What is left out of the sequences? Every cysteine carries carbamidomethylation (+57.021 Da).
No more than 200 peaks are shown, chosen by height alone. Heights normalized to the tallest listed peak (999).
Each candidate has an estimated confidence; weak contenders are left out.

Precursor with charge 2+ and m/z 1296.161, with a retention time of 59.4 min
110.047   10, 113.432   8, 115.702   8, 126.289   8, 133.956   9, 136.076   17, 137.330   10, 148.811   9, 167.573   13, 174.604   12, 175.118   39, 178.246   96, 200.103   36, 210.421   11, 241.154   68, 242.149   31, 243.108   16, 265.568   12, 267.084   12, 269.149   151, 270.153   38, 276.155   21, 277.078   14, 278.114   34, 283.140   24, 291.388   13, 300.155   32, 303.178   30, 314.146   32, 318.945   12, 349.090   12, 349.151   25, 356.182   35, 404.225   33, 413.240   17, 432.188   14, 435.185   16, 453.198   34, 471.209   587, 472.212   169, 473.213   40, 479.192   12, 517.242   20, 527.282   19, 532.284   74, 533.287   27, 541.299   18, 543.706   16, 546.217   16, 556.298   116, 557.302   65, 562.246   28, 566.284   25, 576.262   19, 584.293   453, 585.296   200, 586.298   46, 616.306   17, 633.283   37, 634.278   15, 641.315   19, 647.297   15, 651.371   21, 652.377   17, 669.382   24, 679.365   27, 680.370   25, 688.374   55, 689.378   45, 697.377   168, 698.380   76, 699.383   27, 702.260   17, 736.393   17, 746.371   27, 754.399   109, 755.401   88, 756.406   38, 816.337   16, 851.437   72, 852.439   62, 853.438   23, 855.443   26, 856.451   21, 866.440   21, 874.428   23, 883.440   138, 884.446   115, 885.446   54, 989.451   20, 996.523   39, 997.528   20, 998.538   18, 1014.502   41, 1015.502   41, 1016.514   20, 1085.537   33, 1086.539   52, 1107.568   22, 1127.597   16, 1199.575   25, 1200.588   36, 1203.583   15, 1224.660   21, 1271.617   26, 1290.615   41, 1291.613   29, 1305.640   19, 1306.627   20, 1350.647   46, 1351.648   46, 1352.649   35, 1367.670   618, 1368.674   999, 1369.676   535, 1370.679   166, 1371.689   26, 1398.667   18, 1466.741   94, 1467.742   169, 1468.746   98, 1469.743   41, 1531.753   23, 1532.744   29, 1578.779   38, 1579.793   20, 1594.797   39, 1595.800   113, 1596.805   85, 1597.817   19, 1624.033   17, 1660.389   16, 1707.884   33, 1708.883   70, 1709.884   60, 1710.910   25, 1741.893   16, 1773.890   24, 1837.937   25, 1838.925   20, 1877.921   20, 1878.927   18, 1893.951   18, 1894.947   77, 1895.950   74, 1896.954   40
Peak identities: 175.118 -> y1, 300.155 -> LGE internal, 356.182 -> b3, 453.198 -> b4-H2O, 471.209 -> b4, 472.212 -> b4 13C, 473.213 -> b4 13C2, 556.298 -> a5, 557.302 -> a5 13C, 566.284 -> b5-H2O, 584.293 -> b5, 585.296 -> b5 13C, 586.298 -> b5 13C2, 669.382 -> a6, 679.365 -> b6-H2O, 697.377 -> b6, 698.380 -> b6 13C, 699.383 -> b6 13C2, 1107.568 -> b21-NH3(2+), 1200.588 -> b23-NH3(2+), 1350.647 -> y12-NH3, 1351.648 -> y12-NH3 13C, 1352.649 -> y12-NH3 13C2, 1367.670 -> y12, 1368.674 -> y12 13C, 1369.676 -> y12 13C2, 1370.679 -> y12 13C3, 1594.797 -> y15, 1877.921 -> y18-NH3, 1878.927 -> y18-NH3 13C, 1894.947 -> y18, 1895.950 -> y18 13C, 1896.954 -> y18 13C2
Potential peptides:
1. [Delta:H(2)C(2)]-TDLDLIVNSGLGEFNLNFKGGEGR, probability 20%
2. [Delta:H(2)C(2)]-TDLLDIVNSGLGEFNLNFKGGEGR, probability 15%
Precursor neutral mass: 2590.307 Da

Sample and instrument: Organism(s): Prevotella intermedia ATCC 25611 = DSM 20706. Conditions of this sample: strain: ATCC 25611. The protease used was trypsin. Instrument | Orbitrap Fusion Lumos.